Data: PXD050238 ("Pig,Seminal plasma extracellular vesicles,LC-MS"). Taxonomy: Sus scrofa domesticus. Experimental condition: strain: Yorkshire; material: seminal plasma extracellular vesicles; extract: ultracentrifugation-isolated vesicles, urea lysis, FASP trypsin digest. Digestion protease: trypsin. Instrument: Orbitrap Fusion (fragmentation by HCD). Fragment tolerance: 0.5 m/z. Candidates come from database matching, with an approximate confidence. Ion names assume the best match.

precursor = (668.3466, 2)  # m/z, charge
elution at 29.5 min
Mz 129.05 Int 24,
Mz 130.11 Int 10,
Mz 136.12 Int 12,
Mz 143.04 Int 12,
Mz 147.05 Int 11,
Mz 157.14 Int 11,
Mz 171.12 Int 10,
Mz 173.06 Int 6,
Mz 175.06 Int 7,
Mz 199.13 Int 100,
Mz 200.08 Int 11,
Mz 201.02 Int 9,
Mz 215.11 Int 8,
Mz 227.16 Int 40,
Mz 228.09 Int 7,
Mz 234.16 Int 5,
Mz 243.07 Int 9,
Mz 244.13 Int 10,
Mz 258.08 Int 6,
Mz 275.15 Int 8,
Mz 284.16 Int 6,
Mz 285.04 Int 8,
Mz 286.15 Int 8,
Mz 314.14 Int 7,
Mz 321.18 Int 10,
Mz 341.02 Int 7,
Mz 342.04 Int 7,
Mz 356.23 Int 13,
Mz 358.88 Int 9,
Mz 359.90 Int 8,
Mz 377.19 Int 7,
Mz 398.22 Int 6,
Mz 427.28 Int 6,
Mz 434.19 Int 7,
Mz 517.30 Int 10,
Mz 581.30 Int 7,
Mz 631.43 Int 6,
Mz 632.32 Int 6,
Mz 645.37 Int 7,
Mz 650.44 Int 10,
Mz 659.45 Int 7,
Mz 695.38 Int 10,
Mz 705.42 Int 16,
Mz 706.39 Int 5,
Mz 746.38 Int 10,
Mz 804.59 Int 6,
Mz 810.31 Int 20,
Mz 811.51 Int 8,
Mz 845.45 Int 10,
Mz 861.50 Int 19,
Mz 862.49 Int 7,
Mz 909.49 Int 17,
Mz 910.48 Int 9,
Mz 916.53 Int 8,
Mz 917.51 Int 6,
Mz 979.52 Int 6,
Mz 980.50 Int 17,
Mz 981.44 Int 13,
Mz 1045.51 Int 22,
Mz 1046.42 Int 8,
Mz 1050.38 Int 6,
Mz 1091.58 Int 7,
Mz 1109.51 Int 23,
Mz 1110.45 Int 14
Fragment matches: y1-H2O (129.05), y1 (147.05), a2 (199.13), b2 (227.16), y2 (234.16), y3 (321.18), b3 (356.23), b4 (427.28), y4 (434.19), y5 (581.30), p-H2O^2 (659.45), y6 (695.38), y7 (810.31), y8 (909.49), y8+i (910.48), y9 (980.50), y9+i (981.44), y10-H2O (1091.58), y10 (1109.51), y10+i (1110.45)
Leading candidate: LIEAVDNM(+15.99)LSSK (confidence 99%)
Theoretical neutral mass: 1334.6752 Da
Share of listed intensity explained: 48%
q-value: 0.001
Source protein: EH domain containing 4 (EHD4, A0A4X1V093)
Residues: 381-392
Precursor neutral mass: 1334.679 Da
Order not shown by the fragments: none